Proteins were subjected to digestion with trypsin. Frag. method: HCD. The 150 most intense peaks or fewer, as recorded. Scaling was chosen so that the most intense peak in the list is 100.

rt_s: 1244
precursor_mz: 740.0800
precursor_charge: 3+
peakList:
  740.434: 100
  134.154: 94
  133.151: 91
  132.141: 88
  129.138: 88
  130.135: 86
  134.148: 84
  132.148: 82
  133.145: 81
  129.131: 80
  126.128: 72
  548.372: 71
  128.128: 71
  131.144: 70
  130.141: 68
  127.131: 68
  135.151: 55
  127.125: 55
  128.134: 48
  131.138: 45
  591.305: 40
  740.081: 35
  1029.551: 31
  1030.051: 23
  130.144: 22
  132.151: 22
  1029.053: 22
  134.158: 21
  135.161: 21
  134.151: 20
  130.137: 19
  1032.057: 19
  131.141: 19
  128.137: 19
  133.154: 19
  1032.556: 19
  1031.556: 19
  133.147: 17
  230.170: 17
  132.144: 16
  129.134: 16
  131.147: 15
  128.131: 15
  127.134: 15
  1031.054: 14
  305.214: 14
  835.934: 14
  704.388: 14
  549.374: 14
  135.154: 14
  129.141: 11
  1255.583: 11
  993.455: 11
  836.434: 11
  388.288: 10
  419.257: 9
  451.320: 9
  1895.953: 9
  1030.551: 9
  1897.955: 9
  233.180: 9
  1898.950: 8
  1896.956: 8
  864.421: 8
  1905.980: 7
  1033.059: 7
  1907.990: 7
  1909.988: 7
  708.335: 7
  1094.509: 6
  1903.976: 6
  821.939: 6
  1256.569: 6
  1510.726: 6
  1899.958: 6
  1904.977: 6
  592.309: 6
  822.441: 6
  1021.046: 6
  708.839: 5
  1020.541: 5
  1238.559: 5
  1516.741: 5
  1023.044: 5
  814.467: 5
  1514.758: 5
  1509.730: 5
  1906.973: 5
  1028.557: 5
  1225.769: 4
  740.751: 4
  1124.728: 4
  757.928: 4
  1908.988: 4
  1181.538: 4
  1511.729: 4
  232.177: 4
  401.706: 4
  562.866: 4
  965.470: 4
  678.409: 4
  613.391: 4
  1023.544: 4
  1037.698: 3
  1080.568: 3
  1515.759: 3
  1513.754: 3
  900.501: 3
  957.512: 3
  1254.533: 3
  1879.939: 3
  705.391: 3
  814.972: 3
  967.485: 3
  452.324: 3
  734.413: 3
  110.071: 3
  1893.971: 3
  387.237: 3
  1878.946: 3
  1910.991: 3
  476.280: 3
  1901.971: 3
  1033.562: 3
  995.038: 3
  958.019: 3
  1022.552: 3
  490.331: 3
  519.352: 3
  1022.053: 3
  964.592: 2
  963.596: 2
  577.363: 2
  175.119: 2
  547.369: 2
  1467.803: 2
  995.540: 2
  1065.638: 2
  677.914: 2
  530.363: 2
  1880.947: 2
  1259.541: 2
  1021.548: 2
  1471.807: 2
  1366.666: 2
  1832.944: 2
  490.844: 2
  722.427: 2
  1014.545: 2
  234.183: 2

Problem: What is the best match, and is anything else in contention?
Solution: [TMTpro]-NGDIC[Carbamidomethyl]ETSGK[TMTpro]PK[TMTpro]
Estimated probability: 0.99
Close rivals: none in contention

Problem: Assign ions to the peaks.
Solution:
126.128 reporter ion
127.125 reporter ion
127.131 reporter ion
127.134 reporter ion
128.128 reporter ion
128.131 reporter ion
128.134 reporter ion
128.137 reporter ion
129.131 reporter ion
129.134 reporter ion
129.138 reporter ion
129.141 reporter ion
130.135 reporter ion
130.137 reporter ion
130.141 reporter ion
130.144 reporter ion
131.138 reporter ion
131.141 reporter ion
131.144 reporter ion
131.147 reporter ion
132.141 reporter ion
132.144 reporter ion
132.148 reporter ion
132.151 reporter ion
133.145 reporter ion
133.147 reporter ion
133.151 reporter ion
133.154 reporter ion
134.148 reporter ion
134.151 reporter ion
134.154 reporter ion
134.158 reporter ion
135.151 reporter ion
135.154 reporter ion
135.161 reporter ion
305.214 whole tag
419.257 b1
451.320 y1
452.324 y1 M+1
476.280 b2
490.331 internal GK[TMTpro]
490.844 y3 2+
519.352 y4 2+
530.363 y2-H2O
548.372 y2
549.374 y2 M+1
562.866 y5 2+
577.363 internal SGK[TMTpro]
591.305 b3
592.309 b3 M+1
613.391 y6 2+
677.914 y7 2+
678.409 internal TSGK[TMTpro]
704.388 b4
705.391 b4 M+1
734.413 parent-NH3 3+
740.081 parent 3+
757.928 y8 2+
814.467 y9 2+
814.972 y9 2+ M+1
835.934 b10 2+
836.434 b10 2+ M+1
864.421 b5
900.501 y11 2+
965.470 a6
993.455 b6
1037.698 y4
1094.509 b7
1124.728 y5
1181.538 b8
1225.769 y6
1238.559 b9

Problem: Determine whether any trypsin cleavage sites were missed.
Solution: None were missed.